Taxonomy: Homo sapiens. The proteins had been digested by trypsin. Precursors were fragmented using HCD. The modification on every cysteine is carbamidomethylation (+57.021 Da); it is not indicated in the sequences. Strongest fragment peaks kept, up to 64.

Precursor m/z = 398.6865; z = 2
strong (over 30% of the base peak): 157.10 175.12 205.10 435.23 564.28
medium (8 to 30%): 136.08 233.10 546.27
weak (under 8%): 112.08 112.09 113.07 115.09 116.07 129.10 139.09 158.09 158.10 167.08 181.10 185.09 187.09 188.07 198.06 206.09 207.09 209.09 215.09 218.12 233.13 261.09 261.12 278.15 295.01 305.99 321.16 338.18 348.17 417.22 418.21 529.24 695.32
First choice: TMEPYR (secure, 99%)
PTMs: none
Elemental formula: C34H53N9O11S
Precursor error: -0.1 ppm
Cleavages seen: 5 of 5
From protein: Histone-lysine N-methyltransferase SMYD3 (SMYD3, Q9H7B4)
Neutral mass: 795.358 Da
Annotation: immonium R-17 at 112.09, immonium Y at 136.08, y1-17 at 158.09, y1 at 175.12, a2 at 205.10, b2-18 at 215.09, b2 at 233.10, internal-PY-28 at 233.13, internal-ME at 261.09, internal-PY at 261.12, y2-17 at 321.16, y2 at 338.18, y3-18 at 417.22, y3-17 at 418.21, y3 at 435.23, y4-18 at 546.27, y4 at 564.28, y5 at 695.32